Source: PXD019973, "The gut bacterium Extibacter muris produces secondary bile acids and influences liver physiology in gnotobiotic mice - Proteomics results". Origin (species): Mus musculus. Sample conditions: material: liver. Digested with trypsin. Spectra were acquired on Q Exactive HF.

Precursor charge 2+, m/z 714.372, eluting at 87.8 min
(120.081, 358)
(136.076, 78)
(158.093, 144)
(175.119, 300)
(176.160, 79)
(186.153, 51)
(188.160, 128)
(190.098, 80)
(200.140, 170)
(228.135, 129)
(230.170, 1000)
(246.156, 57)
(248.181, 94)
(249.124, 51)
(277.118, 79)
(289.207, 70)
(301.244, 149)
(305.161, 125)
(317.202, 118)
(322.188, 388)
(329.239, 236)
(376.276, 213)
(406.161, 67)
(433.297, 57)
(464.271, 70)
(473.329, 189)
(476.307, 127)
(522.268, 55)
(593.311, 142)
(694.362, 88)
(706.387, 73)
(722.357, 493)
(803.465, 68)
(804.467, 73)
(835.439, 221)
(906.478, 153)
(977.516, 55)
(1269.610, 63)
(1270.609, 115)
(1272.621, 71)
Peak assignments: {"y1 +R": 175.119, "y2 +F": 322.188, "y4 +AE": 522.268, "y6 +IA": 706.387, "b1 +(tmt)-S": 317.202, "b2 +F": 464.271, "b3 +E": 593.311, "b4 +E": 722.357, "b5 +I": 835.439, "b6 +A": 906.478, "b7 +A": 977.516, "y1-NH3": 158.093, "y2-NH3": 305.161, "a1": 289.207, "a4": 694.362, "FE-CO internal": 249.124, "FE internal": 277.118, "FEE internal": 406.161, "imm. F": 120.081, "cleaved tag": 230.170}
Likeliest peptide: (tmt)-SFEEIAAEFR, very strong, 99%
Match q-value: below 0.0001
Source protein: Solute carrier family 2, facilitated glucose transporter member 2 (Slc2a2, P14246)
Protein's organism: Mus musculus